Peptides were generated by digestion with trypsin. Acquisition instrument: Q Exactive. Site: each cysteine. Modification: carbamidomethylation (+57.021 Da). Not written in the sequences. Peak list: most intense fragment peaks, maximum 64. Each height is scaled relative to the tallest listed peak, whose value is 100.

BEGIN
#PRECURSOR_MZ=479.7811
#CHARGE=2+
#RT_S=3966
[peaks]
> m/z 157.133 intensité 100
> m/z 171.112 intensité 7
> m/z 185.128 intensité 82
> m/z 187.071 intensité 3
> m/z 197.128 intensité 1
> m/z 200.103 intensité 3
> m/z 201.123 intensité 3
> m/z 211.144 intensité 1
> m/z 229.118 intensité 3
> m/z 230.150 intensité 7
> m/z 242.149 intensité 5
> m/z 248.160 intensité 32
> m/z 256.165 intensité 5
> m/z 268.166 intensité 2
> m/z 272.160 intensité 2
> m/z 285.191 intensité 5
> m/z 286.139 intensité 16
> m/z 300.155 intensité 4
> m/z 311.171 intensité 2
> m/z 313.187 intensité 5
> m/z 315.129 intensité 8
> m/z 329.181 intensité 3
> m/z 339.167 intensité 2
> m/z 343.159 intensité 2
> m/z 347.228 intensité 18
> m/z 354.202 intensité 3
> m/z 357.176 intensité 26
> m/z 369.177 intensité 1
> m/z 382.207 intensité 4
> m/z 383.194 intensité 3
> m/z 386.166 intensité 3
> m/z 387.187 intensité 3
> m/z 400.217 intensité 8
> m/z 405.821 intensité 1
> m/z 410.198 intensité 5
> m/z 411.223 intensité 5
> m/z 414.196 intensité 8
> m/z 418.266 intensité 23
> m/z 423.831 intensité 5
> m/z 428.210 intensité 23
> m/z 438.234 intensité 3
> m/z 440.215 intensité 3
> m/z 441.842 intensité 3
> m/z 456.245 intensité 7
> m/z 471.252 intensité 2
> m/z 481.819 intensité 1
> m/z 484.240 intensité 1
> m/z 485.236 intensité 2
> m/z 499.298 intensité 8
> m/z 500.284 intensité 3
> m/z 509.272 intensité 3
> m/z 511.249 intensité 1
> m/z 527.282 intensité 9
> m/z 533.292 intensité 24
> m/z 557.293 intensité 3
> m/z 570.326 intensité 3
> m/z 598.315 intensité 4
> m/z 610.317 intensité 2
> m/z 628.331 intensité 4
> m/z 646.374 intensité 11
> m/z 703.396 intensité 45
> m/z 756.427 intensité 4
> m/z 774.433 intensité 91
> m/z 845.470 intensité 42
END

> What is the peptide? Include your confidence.
1) LAAGLDAVTK	99%

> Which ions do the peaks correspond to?
a2+ = 157.13, GL internal = 171.11, b2+ = 185.13, DA internal = 187.07, AAG internal = 200.10, VT internal = 201.12, LD internal = 229.12, y2-H2O+ = 230.15, AGL internal = 242.15, y2+ = 248.16, b3+ = 256.17, AVT internal = 272.16, a4+ = 285.19, GLD internal = 286.14, LDA internal = 300.16, b4+ = 313.19, y3+ = 347.23, AGLD internal = 357.18, DAVT internal = 387.19, y4+ = 418.27, y5+ = 533.29, y6+ = 646.37, y7+ = 703.40, y8-H2O+ = 756.43, y8+ = 774.43, y9+ = 845.47

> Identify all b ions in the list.
b2, b3 and b4.

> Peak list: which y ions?
y2, y3, y4, y5, y6, y7, y8 and y9.

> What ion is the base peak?
At m/z 157.133: a2+, corresponding to the first 2 residues (LA), charge 1+, minus CO.